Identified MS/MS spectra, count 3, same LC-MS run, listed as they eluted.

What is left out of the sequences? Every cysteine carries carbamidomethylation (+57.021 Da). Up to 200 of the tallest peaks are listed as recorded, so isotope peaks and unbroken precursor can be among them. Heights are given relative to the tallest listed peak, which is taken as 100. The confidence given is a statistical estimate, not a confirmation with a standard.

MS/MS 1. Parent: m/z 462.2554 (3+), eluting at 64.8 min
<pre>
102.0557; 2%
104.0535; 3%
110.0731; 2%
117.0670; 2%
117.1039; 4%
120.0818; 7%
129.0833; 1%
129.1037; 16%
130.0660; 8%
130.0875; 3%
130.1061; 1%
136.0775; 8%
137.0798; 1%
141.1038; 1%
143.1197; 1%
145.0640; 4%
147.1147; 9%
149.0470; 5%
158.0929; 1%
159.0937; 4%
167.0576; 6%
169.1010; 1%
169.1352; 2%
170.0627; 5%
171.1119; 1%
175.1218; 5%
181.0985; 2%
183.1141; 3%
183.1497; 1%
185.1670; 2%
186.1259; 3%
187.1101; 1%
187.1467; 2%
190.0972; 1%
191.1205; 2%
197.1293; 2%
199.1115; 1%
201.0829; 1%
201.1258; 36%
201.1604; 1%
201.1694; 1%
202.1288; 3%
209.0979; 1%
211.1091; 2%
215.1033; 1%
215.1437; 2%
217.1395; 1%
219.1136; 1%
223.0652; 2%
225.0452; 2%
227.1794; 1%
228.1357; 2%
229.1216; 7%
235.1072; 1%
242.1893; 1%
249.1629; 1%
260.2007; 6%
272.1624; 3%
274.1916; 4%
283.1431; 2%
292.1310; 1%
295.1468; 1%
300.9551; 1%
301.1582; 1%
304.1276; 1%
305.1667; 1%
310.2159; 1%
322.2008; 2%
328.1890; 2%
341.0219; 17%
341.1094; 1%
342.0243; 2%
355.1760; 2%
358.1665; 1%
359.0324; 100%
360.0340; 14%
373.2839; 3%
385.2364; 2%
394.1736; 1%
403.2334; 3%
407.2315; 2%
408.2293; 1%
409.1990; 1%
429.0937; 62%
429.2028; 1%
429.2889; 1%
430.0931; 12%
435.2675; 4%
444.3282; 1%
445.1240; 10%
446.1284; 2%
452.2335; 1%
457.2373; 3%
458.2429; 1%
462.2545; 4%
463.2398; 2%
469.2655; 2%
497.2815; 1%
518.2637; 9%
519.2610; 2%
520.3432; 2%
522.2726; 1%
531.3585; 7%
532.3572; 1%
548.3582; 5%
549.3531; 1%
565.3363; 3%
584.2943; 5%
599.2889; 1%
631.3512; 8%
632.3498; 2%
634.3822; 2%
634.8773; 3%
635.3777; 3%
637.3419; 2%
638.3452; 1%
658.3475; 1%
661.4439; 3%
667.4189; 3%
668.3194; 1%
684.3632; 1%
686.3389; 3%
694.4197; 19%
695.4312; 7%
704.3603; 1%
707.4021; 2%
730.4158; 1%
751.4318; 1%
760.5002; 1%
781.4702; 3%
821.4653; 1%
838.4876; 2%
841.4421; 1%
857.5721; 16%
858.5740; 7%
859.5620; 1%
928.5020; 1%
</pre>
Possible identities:
1. VDLEPTVIDEVR (confidence 90%)
Peak identities:
518.2637 y4
631.3512 y5
175.1218 y1
462.2545 p^3
274.1916 y2
457.2373 b4
403.2334 y3
632.3498 y5 iso1
102.0557 Imm-E
407.2315 y7-H2O^2
328.1890 b3
730.4158 y6
187.1101 a2
129.0833 y2-NH3^2
215.1033 b2
158.0929 y1-NH3
458.2429 b4 iso1

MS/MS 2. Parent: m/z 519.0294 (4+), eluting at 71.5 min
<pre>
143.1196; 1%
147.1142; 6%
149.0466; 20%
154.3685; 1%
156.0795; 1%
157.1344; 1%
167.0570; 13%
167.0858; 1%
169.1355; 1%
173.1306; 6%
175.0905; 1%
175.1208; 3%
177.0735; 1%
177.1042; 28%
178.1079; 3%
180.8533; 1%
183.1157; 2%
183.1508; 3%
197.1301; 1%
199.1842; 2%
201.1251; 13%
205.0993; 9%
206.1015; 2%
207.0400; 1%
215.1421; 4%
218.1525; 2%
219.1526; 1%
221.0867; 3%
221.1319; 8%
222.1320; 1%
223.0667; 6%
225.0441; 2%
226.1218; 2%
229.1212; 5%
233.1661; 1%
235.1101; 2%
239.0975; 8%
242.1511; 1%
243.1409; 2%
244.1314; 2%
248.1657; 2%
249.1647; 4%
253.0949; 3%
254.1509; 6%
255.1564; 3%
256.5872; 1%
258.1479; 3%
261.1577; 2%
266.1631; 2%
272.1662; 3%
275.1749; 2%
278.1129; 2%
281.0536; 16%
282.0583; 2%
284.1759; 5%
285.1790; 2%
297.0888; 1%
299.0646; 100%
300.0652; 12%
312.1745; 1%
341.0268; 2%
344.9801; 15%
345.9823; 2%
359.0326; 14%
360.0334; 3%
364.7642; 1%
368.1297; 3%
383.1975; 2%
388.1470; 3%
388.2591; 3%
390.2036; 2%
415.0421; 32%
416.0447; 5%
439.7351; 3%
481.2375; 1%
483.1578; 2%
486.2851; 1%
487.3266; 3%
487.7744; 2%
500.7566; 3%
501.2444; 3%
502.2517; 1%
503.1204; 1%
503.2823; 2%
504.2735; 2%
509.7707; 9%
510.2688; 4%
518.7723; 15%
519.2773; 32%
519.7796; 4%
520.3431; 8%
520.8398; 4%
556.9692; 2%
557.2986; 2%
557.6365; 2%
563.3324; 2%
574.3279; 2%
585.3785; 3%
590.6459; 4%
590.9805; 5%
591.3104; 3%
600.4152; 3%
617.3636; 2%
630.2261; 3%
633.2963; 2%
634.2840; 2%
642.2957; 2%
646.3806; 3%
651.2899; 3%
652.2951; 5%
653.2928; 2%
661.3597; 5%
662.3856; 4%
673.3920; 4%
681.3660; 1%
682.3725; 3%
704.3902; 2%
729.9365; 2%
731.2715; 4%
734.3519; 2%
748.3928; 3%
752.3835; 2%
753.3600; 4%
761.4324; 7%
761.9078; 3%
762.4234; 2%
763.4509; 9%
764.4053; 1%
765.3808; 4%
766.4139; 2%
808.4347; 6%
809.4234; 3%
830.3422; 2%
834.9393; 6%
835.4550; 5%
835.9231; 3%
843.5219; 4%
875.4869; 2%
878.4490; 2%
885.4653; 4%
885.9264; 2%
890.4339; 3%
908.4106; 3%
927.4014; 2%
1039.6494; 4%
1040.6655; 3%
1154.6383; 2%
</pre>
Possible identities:
1. GFVTFDDHDPVDKIVLQK (confidence 99%)
Peak identities:
177.1042 a2
205.0993 b2
147.1142 y1
834.9393 y14^2
590.9805 y15^3 iso1
885.4653 y15^2
590.6459 y15^3
1039.6494 y9
487.3266 y4
600.4152 y5
388.2591 y3
178.1079 a2 iso1
646.3806 y11^2
258.1479 y2-NH3
591.3104 y15^3 iso2
556.9692 y14^3
557.2986 y14^3 iso1
275.1749 y2
557.6365 y14^3 iso2
206.1015 b2 iso1
364.7642 y6^2

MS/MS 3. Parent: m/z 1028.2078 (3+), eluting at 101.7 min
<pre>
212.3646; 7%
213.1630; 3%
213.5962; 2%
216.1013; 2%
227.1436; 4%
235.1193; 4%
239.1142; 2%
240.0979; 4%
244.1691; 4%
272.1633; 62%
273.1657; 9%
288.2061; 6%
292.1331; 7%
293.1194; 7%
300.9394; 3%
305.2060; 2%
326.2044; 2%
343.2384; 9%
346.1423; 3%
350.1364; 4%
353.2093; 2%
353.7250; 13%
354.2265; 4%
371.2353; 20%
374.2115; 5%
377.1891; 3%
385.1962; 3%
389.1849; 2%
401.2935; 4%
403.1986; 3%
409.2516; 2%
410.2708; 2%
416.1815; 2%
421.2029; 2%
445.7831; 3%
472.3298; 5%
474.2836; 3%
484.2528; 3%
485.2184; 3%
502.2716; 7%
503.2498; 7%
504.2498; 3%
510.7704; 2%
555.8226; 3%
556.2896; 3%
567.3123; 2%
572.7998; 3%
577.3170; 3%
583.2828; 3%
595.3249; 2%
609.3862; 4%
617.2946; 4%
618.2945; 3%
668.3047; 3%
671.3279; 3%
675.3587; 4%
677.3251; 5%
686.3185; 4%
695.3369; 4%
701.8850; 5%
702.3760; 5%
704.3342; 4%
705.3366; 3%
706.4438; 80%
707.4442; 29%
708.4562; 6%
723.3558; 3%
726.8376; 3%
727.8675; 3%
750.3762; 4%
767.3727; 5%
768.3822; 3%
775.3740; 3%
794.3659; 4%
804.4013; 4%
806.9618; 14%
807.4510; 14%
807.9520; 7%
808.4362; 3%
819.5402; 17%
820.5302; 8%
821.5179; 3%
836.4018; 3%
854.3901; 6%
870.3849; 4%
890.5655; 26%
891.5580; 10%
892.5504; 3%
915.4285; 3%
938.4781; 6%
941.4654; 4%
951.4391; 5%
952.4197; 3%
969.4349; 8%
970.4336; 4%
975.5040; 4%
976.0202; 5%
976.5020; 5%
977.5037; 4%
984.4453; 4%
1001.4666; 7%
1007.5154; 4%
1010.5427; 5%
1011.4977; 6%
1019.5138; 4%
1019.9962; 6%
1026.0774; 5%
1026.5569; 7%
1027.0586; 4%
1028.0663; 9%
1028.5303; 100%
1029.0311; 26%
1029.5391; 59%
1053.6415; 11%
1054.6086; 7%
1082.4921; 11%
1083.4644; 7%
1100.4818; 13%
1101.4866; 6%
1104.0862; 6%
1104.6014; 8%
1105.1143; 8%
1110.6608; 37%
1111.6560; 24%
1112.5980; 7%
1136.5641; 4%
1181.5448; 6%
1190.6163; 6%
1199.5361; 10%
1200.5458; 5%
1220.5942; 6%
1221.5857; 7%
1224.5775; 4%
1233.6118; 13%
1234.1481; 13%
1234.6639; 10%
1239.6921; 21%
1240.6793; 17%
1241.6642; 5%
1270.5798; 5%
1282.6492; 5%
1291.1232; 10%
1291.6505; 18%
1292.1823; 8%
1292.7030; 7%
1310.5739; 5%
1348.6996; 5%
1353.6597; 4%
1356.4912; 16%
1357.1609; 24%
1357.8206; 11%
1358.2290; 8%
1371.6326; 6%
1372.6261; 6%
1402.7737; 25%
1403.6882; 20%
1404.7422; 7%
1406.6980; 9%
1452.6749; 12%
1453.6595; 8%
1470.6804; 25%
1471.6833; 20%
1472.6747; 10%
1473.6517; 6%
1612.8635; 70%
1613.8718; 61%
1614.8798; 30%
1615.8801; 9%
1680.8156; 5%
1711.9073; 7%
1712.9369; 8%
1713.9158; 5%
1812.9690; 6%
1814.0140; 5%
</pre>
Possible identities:
1. TGIVMDSGDGVTHTVPIYEGYALPHAILR (confidence 99%)
Peak identities:
706.4438 y6
1612.8635 y14
272.1633 b3
1613.8718 y14 iso1
1110.6608 y10
1614.8798 y14 iso2
707.4442 y6 iso1
890.5655 y8
1402.7737 y12
1470.6804 b15
1111.6560 y10 iso1
1239.6921 y11
1471.6833 b15 iso1
371.2353 b4
819.5402 y7
806.9618 y14^2
353.7250 y6^2
1452.6749 b15-H2O
1053.6415 y9
1472.6747 b15 iso2
1615.8801 y14 iso3
273.1657 b3 iso1
343.2384 a4
292.1331 int. GYA
502.2716 b5
1104.0862 y20^2
288.2061 y2
1812.9690 y16
1372.6261 b14 iso1
1371.6326 b14
701.8850 y12^2
1282.6492 y24-NH3^2
1026.0774 y18^2
1270.5798 b13
677.3251 b14-H2O^2
472.3298 y4
1680.8156 b17
374.2115 int. PIY
350.1364 int. YEG
704.3342 b7
354.2265 y6^2 iso1
401.2935 y3
617.2946 b6
686.3185 b14^2
244.1691 a3
609.3862 y5
235.1193 int. PH
705.3366 b7 iso1
726.8376 b15-H2O^2
213.1630 int. IV
555.8226 y10^2
775.3740 b16-H2O^2
445.7831 y8^2
618.2945 b6 iso1
410.2708 y7^2
239.1142 int. TH

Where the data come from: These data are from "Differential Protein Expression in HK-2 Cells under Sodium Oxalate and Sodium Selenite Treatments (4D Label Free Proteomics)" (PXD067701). Sample origin: Homo sapiens. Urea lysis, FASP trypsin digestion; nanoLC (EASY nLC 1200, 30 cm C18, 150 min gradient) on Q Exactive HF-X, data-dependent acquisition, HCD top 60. The sample: strain: HK-2; material: cells. Protease used: trypsin. Fragmentation = HCD.